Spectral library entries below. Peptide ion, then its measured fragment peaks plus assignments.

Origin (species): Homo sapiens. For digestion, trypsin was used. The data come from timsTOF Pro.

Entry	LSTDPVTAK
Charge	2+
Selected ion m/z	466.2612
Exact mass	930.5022
|Mass|I|annotation|
|---:|---:|---:|
|515.320|100|y5|
|818.428|76|y8|
|731.396|61|y7|
|630.350|26|y6|
|319.199|20|y3|
|782.407|17||
|800.414|12|y8-H2O|
|765.373|11||
|369.218|9||
|298.180|7||
|509.250|7||
|413.207|7|int(TDPV)|
|515.256|7||
|218.151|6|y2|
|371.195|6||
|500.233|5||
|415.175|5||
|654.321|5||
|601.288|5||
|401.214|5||
|436.215|5||
|395.196|5||
|398.198|5||
|631.365|5||
|284.157|4||
|416.300|4||
|654.306|4||
|401.167|4|int(STDP)|
|565.269|4||
|279.149|4||
|464.215|4||
|411.819|4||
|567.281|4||
|298.674|4||
|620.284|4||
|339.641|4||
|239.149|3||
|313.159|3||
|373.173|3||
|561.270|3||
END
Estimated probability: 0.99

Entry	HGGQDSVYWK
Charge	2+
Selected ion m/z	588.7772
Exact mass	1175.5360
|Mass|I|annotation|
|---:|---:|---:|
|844.357|100|b8|
|681.297|87|b7|
|1039.487|54|y9|
|663.286|45|b7-H2O|
|582.229|40|b6|
|816.362|37|a8|
|496.255|31|y3|
|653.300|29|a7|
|333.193|26|y2|
|564.215|23|b6-H2O|
|495.197|23|b5|
|982.465|22|y8|
|826.348|19|b8-H2O|
|288.171|15||
|316.168|11|y2-NH3|
|580.269|11|precursor-NH3²⁺|
|1030.440|10|b9|
|635.288|10||
|605.357|10||
|350.151|10|int(YW)|
|820.439|9||
|668.245|9||
|683.356|8||
|863.405|8||
|380.170|8|b4|
|682.355|8|y5|
|992.475|7||
|315.181|7|y2-H2O|
|797.386|7|y6|
|667.286|6||
|934.427|6||
|707.312|6||
|579.839|6||
|751.339|5||
|633.273|5||
|584.274|5||
|527.215|5||
|718.389|5||
|347.193|5||
|288.182|5||
END
Estimated probability: 0.99

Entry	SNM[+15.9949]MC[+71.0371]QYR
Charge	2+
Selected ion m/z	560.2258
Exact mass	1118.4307
|Mass|I|annotation|
|---:|---:|---:|
|640.287|100|y4|
|771.331|89|y5|
|519.713|37||
|466.243|35|y3|
|854.363|30|y6-CH4SO|
|918.358|27|y6|
|528.224|15|precursor-CH4SO²⁺|
|623.269|14|y4-NH3|
|349.117|12|b3|
|773.326|11||
|781.311|11||
|467.685|8||
|511.206|8||
|387.137|8||
|1043.378|8||
|323.136|7||
|459.683|7|y6²⁺|
|338.184|6|y2|
|551.712|6|precursor-NH3²⁺|
|427.689|6|y6-CH4SO²⁺|
|516.700|6|y7²⁺|
|979.367|6||
|344.113|5||
|705.337|5||
|517.215|5||
|395.675|4||
|450.211|4||
|919.391|4||
|480.167|4|b4|
|432.191|4||
|476.199|4||
|706.310|4||
|332.093|4|b3-NH3|
|418.165|4||
|758.357|4||
|452.161|4|a4|
|271.113|4||
|347.587|3||
|449.216|3|y3-NH3|
|820.405|3||
END
Estimated probability: 0.99

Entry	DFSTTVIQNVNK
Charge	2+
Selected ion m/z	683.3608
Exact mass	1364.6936
|Mass|I|annotation|
|---:|---:|---:|
|525.783|100||
|1050.557|99||
|715.409|92|y6|
|753.392|36||
|716.421|28||
|474.271|27|y4|
|512.242|27||
|915.523|24|y8|
|1104.608|23||
|298.180|22||
|937.478|22||
|815.456|22||
|814.476|21|y7|
|626.324|20||
|534.756|20||
|659.358|19||
|585.302|19|y5-NH3|
|640.779|17||
|814.428|17||
|927.523|17||
|539.317|16||
|953.510|16||
|534.250|16||
|1016.576|16|y9|
|634.313|15||
|512.217|15||
|839.400|14||
|534.299|14||
|654.309|13||
|516.208|13||
|602.329|13|y5|
|685.440|13||
|426.231|12||
|603.323|12||
|360.222|12|y3|
|814.449|11||
|350.133|11|b3|
|641.340|11||
|534.219|11|b5-H2O|
|838.385|11||
END
Estimated probability: 0.99